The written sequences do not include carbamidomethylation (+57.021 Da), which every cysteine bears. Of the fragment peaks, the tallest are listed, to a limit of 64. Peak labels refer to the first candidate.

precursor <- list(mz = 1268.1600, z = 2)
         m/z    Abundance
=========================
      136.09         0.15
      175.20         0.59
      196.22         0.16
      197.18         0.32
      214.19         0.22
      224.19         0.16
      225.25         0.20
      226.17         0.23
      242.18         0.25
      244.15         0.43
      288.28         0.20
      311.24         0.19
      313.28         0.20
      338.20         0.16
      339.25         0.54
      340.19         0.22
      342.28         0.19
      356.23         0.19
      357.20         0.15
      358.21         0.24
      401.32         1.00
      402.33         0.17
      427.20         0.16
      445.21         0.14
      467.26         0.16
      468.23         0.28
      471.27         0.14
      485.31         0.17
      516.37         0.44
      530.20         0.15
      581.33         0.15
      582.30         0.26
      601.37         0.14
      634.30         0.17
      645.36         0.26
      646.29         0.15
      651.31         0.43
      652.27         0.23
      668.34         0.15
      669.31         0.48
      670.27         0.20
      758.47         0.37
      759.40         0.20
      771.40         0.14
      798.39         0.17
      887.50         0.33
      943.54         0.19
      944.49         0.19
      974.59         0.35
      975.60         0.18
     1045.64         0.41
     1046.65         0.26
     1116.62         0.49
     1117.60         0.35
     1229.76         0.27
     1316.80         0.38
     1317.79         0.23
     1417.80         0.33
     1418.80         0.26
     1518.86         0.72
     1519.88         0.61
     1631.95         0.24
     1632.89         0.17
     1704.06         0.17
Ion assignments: 401.32 -> y3+, 1518.86 -> y14+, 1519.88 -> y14+ 13C, 175.20 -> y1+, 339.25 -> b3-NH3+, 1116.62 -> y10+, 669.31 -> b6-NH3+, 516.37 -> y4+, 1045.64 -> y9+, 1316.80 -> y12+, 758.47 -> y6+, 1117.60 -> y10+ 13C, 974.59 -> y8+, 1417.80 -> y13+, 887.50 -> y7+, 468.23 -> b4-NH3+, 1229.76 -> y11+, 1418.80 -> y13+ 13C, 582.30 -> b5-NH3+, 645.36 -> y5+, 1046.65 -> y9+ 13C, 242.18 -> b2+, 1631.95 -> y15+, 1317.79 -> y12+ 13C, 214.19 -> a2+, 759.40 -> y6+ 13C, 288.28 -> y2+, 225.25 -> b2-NH3+, 670.27 -> b6-NH3+ 13C, 356.23 -> b3+, 975.60 -> y8+ 13C, 402.33 -> y3+ 13C, 1632.89 -> y15+ 13C, 485.31 -> b4+, 224.19 -> b2-H2O+, 338.20 -> b3-H2O+, 467.26 -> b4-H2O+, 581.33 -> b5-H2O+, 668.34 -> b6-H2O+
ID: QLNENSFAITTSLAASEIEDLIR, 90%
PTMs: none; Explained intensity: 71%; Bond coverage: 18 of 22

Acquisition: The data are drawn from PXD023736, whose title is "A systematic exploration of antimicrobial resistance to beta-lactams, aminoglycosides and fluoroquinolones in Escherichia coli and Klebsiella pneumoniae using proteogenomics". Sample: Escherichia coli. Sample details: material: cell pellet; medium: Mueller-Hinton II broth; time: overnight culture. Proteins were cut into peptides with trypsin. Spectra were acquired by HCD fragmentation; the instrument was Orbitrap Fusion Lumos. Fragments were measured at unit resolution, so match them within 0.5 m/z.